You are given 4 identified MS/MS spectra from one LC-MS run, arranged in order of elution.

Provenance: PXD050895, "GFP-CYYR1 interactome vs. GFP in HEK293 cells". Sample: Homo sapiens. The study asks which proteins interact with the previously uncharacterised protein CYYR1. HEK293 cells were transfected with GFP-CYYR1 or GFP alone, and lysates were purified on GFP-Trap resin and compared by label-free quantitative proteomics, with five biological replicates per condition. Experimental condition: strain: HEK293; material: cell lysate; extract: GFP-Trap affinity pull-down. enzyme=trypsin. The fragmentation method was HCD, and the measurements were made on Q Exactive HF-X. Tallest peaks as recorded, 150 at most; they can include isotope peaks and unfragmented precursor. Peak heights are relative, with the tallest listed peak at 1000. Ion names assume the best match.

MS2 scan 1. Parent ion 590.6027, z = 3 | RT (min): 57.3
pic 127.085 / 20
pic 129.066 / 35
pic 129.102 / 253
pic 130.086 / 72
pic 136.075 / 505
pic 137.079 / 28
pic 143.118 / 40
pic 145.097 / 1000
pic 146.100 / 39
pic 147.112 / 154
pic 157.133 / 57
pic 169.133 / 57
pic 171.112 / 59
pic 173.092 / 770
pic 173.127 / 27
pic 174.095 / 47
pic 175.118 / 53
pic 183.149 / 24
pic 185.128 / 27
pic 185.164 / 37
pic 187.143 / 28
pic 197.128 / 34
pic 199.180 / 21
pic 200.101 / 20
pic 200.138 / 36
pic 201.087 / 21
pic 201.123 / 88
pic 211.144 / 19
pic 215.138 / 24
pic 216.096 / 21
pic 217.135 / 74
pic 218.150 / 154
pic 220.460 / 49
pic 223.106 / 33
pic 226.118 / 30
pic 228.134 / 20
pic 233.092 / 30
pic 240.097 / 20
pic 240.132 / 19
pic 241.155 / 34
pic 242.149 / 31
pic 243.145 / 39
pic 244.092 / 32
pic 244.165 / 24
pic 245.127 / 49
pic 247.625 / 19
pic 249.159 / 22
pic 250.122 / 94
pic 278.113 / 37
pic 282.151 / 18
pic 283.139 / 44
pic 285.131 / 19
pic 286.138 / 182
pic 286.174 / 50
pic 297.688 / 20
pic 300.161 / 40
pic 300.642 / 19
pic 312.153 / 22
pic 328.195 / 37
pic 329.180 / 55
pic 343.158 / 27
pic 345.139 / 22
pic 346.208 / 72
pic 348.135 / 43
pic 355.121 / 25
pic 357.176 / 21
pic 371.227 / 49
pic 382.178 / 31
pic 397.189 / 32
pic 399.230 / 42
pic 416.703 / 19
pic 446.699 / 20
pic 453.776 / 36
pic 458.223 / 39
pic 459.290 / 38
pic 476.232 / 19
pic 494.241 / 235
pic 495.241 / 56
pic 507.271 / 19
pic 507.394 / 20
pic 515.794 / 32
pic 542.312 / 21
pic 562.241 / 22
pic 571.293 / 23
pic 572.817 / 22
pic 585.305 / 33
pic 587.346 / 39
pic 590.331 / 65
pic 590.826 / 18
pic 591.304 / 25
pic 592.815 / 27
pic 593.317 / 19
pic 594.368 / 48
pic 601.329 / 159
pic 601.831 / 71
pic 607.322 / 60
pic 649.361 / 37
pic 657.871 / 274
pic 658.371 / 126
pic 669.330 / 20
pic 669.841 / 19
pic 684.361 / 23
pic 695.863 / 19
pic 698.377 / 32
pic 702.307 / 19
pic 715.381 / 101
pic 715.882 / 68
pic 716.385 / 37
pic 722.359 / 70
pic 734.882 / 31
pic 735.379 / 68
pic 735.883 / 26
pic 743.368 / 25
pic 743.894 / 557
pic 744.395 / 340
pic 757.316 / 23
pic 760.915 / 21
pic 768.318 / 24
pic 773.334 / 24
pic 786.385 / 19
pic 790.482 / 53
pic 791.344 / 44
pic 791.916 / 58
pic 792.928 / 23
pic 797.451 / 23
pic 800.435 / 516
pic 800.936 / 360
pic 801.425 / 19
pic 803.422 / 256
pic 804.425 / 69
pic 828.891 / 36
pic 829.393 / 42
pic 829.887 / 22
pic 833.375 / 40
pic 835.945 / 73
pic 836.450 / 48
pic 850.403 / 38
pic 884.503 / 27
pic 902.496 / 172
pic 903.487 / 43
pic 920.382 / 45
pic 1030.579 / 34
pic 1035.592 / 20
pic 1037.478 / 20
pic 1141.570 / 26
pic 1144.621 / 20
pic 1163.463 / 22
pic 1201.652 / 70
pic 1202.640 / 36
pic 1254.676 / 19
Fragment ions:
- y1 +K, 147.112
- y2 +C, 250.122
- y3 +F, 397.189
- y4 +P, 494.241
- y4++, 247.625
- y5 +L, 607.322
- y6 +D, 722.359
- y7 +Q, 850.403
- b2 +YN, 278.113
- b4 +FH, 562.241
- b7 +GTA, 791.344
- b8 +E, 920.382
- b10 +QD, 1163.463
- y1-H2O, 129.102
- y1-NH3, 130.086
- y2-NH3, 233.092
- y4-H2O, 476.232
- y7-NH3, 833.375
- y7-H2O++, 416.703
- b6-H2O, 702.307
- b7-H2O, 773.334
- Imm-Y, 136.075
- Imm-Y 13C, 137.079
- y4 13C, 495.241
What it could be:
1. YNFHGTAEQDLPFCK (0.99)
Calculated mass: 1768.7879 Da
Probably co-isolated: TALGDIGNKVSEQLQAK (3+), giving b2 173.092, y2 218.150, b3 286.174, y3 346.208, b5 458.223, y4 459.290, y5 587.346, y7 803.422, y8 902.496, y9 1030.579, y10 1144.621, y11 1201.652

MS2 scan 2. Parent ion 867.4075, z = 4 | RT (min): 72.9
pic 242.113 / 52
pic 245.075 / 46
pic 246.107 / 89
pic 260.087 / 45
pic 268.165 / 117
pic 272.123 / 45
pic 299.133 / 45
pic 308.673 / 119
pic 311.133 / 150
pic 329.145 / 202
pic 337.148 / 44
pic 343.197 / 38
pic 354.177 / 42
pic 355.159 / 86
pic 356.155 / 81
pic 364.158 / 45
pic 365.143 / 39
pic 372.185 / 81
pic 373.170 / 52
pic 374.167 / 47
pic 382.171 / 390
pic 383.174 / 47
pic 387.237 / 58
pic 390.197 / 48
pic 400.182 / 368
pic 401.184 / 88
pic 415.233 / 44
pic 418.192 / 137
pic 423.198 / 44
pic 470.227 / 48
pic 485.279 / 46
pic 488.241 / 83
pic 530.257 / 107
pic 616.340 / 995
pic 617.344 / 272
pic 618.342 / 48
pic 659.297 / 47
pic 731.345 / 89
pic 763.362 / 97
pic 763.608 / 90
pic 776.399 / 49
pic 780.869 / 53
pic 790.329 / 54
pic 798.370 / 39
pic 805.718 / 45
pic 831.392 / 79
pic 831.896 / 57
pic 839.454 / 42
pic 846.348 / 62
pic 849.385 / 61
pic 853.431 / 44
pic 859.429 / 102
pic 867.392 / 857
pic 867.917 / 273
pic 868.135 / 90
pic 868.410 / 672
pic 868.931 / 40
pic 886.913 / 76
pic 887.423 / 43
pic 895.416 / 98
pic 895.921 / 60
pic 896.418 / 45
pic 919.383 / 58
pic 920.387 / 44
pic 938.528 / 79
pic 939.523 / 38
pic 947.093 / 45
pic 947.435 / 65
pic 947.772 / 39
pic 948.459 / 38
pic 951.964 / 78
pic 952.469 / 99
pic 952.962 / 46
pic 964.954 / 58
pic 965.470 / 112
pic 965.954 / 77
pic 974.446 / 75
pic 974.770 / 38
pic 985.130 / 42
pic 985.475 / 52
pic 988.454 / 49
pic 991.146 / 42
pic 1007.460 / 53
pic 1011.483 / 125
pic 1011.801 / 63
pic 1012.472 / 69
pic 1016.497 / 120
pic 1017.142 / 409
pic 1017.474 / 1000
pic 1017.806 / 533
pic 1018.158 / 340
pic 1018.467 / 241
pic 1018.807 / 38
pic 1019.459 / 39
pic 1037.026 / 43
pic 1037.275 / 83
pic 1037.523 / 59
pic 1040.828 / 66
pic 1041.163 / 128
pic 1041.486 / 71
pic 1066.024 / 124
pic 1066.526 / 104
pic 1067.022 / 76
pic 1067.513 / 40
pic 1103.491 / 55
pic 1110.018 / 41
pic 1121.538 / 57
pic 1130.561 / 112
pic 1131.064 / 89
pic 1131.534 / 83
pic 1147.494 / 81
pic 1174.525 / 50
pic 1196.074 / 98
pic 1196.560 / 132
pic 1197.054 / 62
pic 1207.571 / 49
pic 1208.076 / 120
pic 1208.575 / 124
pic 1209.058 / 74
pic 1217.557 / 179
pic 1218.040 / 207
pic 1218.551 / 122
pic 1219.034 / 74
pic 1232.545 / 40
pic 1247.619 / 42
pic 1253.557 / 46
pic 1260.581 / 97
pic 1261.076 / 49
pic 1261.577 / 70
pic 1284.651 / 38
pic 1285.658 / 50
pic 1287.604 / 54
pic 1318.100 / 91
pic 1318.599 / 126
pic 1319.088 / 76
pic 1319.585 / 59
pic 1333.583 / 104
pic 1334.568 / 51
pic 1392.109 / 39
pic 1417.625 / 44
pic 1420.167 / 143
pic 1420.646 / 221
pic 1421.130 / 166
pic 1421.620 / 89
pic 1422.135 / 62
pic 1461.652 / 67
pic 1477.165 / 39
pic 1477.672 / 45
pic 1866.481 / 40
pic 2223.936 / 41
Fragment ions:
- y5, 616.340
- y5++, 308.673
- y7 +QD, 859.429
- y8 +D, 974.446
- y9 +E, 1103.491
- y10 +E, 1232.545
- y11 +T, 1333.583
- y12 +K, 1461.652
- y12++, 731.345
- y13++ +V, 780.869
- y14++ +T, 831.392
- y15++ +Q, 895.416
- y16++ +I, 951.964
- y17++ +E, 1016.497
- y18++ +V, 1066.024
- y19++ +E, 1130.561
- y20++ +M, 1196.074
- y21++ +E, 1260.581
- y22++ +D, 1318.100
- y24++ +GF, 1420.167
- y24+++, 947.093
- y26+++ +PL, 1017.142
- b3 +SGT, 246.107
- b5 +TA, 418.192
- y15-NH3++, 886.913
- y19-H2O++, 1121.538
- b4-H2O, 329.145
- b5-H2O, 400.182
- b14-H2O, 1417.625
- a5, 390.197
- int(PLG), 268.165
- int(IQT), 343.197
- int(PLGF), 415.233
- int(PLGFD), 530.257
- int(PLGFDE), 659.297
- b5-H2O 13C, 401.184
- y5 13C, 617.344
- y5 13C2, 618.342
- y14++ 13C, 831.896
- y15++ 13C, 895.921
- y15++ 13C2, 896.418
- y24+++ 13C, 947.435
- y24+++ 13C2, 947.772
- y16++ 13C, 952.469
- y16++ 13C2, 952.962
- y26+++ 13C, 1017.474
- y26+++ 13C2, 1017.806
- y18++ 13C, 1066.526
- y18++ 13C2, 1067.022
- y19++ 13C, 1131.064
- y21++ 13C, 1261.076
- y21++ 13C2, 1261.577
- y22++ 13C, 1318.599
What it could be:
1. SGTTAPLGFDEMEVEIQTVKTEEDQDPRTDK (0.99)
Calculated mass: 3465.6093 Da

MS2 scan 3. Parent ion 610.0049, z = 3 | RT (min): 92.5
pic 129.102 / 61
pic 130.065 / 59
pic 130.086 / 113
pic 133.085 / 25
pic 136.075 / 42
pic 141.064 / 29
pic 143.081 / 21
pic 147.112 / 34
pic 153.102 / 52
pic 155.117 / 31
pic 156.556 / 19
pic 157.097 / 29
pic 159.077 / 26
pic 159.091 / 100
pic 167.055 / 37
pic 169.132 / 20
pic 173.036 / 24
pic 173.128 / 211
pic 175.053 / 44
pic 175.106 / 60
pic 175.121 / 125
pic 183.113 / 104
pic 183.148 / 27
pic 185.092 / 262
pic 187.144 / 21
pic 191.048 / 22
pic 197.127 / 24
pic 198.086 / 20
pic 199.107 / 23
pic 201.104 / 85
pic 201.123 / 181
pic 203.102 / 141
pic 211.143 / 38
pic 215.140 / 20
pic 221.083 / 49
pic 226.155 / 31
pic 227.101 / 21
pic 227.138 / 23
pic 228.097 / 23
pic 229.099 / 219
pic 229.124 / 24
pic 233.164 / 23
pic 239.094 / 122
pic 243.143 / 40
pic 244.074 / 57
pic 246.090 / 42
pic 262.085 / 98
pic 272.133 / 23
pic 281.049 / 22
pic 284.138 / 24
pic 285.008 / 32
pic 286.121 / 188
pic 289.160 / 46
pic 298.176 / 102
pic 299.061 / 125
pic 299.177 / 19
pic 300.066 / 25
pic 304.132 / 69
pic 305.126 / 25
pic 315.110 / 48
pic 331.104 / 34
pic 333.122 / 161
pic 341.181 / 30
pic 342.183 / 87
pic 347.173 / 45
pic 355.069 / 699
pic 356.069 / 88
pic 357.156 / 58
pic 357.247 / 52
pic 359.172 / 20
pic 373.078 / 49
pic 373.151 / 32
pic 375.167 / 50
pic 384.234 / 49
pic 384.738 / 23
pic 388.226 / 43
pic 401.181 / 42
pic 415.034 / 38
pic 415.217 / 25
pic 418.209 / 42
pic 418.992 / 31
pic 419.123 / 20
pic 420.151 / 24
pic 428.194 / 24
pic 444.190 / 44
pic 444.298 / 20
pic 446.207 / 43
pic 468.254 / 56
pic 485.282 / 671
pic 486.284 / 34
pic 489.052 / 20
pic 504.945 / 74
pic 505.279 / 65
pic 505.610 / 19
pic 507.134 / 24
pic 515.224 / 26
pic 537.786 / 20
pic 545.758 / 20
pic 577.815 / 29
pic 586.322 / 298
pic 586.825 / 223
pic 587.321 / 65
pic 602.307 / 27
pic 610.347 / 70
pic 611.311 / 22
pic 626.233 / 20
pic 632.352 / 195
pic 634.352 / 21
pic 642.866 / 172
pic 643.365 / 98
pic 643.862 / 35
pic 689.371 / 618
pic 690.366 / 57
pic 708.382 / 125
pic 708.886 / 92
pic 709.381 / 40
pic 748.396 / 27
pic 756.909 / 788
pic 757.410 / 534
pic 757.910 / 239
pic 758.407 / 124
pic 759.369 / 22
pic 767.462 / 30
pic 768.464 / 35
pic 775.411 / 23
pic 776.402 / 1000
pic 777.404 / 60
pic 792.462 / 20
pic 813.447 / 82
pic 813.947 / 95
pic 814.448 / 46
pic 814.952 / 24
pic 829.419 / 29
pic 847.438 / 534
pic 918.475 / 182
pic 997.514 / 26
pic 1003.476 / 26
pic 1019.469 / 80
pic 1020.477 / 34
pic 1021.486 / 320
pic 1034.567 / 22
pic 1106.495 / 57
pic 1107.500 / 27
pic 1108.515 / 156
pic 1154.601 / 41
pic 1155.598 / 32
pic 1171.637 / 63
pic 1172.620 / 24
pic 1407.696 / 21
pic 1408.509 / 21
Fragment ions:
- y1 +R, 175.121
- y3 +IR, 444.298
- y9, 1171.637
- y9++, 586.322
- y10++ +L, 642.866
- y11++ +M, 708.382
- y12++ +P, 756.909
- y12+++, 504.945
- y13++ +L, 813.447
- b2 +TT, 203.102
- y9-NH3, 1154.601
- y9-NH3++, 577.815
- y10-NH3++, 634.352
- y12-NH3++, 748.396
- b2-H2O, 185.092
- b3-H2O, 298.176
- a2, 175.106
- int(LPM), 342.183
- Imm-W, 159.091
- b3-H2O 13C, 299.177
- y12+++ 13C, 505.279
- y12+++ 13C2, 505.610
- y9++ 13C, 586.825
- y10++ 13C, 643.365
- y10++ 13C2, 643.862
- y11++ 13C, 708.886
- y12++ 13C, 757.410
- y12++ 13C2, 757.910
- y12++ 13C3, 758.407
- y13++ 13C, 813.947
- y13++ 13C2, 814.448
- y13++ 13C3, 814.952
- y9-NH3 13C, 1155.598
What it could be:
1. TTLPMLPWLMAEIRR (0.90)
Calculated mass: 1826.9899 Da

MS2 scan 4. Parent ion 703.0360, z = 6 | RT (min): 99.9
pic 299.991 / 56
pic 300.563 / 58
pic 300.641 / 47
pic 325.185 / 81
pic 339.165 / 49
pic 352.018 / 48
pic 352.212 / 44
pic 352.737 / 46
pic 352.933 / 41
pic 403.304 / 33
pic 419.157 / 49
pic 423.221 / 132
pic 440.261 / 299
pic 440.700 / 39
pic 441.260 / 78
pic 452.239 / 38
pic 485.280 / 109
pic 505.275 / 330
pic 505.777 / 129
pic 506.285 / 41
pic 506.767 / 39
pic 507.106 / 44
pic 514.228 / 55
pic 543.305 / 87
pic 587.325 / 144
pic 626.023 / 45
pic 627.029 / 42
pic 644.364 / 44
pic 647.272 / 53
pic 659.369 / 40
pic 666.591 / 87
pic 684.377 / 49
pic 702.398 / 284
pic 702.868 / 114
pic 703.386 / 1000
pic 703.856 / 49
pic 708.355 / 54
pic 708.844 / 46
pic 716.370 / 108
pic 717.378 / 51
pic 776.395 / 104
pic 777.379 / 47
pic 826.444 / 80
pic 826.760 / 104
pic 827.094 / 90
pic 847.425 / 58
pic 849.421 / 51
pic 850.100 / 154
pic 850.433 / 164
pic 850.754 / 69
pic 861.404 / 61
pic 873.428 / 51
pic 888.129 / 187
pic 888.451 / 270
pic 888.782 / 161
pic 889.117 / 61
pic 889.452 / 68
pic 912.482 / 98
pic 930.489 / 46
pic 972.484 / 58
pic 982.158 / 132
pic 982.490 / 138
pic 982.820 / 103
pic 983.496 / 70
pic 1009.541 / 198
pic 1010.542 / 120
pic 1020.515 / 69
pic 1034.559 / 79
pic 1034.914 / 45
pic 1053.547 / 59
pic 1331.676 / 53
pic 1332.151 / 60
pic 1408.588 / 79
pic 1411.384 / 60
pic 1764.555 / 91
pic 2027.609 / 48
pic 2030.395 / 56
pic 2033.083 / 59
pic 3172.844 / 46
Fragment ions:
- y4, 440.261
- y5 +F, 587.325
- y6 +E, 716.370
- y8 +PV, 912.482
- y9 +P, 1009.541
- y9++, 505.275
- b7++, 440.700
- b8++ +F, 514.228
- b22+++, 826.444
- b23+++ +A, 850.100
- b24++ +N, 1331.676
- b24+++, 888.129
- b27+++ +PNA, 982.158
- int(PPVE), 423.221
- y9++ 13C, 505.777
- y6 13C, 717.378
- b23+++ 13C, 850.433
- b27+++ 13C, 982.490
- b27+++ 13C2, 982.820
- y9 13C, 1010.542
What it could be:
1. DHRDNLEFFLAGIGRLHLSGIDANPNALFPPVEFPAPR (0.90)
Calculated mass: 4212.1657 Da